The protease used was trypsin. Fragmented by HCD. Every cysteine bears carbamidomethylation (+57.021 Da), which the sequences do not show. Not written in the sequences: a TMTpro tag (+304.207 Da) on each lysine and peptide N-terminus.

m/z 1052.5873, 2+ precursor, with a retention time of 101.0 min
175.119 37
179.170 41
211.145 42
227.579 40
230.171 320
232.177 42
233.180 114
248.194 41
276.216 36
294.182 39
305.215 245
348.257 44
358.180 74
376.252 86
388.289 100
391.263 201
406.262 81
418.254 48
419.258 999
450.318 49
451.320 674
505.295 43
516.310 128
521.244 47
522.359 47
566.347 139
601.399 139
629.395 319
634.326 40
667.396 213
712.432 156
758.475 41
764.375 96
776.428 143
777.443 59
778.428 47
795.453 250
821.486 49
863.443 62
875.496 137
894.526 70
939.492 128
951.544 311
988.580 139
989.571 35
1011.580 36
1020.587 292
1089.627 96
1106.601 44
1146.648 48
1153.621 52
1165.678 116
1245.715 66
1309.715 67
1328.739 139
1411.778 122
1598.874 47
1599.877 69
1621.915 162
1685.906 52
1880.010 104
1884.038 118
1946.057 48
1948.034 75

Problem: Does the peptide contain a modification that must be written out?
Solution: Yes. Modification entry: oxidation on M4.

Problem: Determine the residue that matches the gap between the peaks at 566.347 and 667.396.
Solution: The gap is 101.049, which matches threonine (T), residue mass 101.048.

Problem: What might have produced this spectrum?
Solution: NPLM[+15.9949]YLTGVQTDK
Match confidence: 0.99

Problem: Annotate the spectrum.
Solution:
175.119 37 unknown
179.170 41 unknown
211.145 42 int. PL
227.579 40 unknown
230.171 320 unknown
232.177 42 unknown
233.180 114 unknown
248.194 41 unknown
276.216 36 unknown
294.182 39 unknown
305.215 245 intact tag
348.257 44 unknown
358.180 74 int. PLM[+15.9949]
376.252 86 unknown
388.289 100 unknown
391.263 201 a1
406.262 81 unknown
418.254 48 unknown
419.258 999 b1
450.318 49 unknown
451.320 674 y1
505.295 43 unknown
516.310 128 b2
521.244 47 int. PLM[+15.9949]Y
522.359 47 unknown
566.347 139 y2
601.399 139 a3
629.395 319 b3
634.326 40 int. PLM[+15.9949]YL
667.396 213 y3
712.432 156 b4-CH4SO
758.475 41 unknown
764.375 96 unknown
776.428 143 b4
777.443 59 y4-H2O
778.428 47 y4-NH3
795.453 250 y4
821.486 49 unknown
863.443 62 unknown
875.496 137 b5-CH4SO
894.526 70 y5
939.492 128 b5
951.544 311 y6
988.580 139 b6-CH4SO
989.571 35 unknown
1011.580 36 unknown
1020.587 292 precursor-CH4SO++
1089.627 96 b7-CH4SO
1106.601 44 unknown
1146.648 48 b8-CH4SO
1153.621 52 b7
1165.678 116 y8
1245.715 66 b9-CH4SO
1309.715 67 b9
1328.739 139 y9
1411.778 122 y10-CH4SO
1598.874 47 unknown
1599.877 69 unknown
1621.915 162 y12-CH4SO
1685.906 52 y12
1880.010 104 unknown
1884.038 118 unknown
1946.057 48 unknown
1948.034 75 unknown

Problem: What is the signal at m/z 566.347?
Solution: m/z 566.347: y2, the last 2 residues (DK), charge 1+.

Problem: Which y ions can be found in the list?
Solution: y1, y2, y3, y4, y5, y6, y8, y9 and y12.

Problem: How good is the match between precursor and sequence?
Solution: Calculated m/z 1052.5838 implies an error of +3.3 ppm.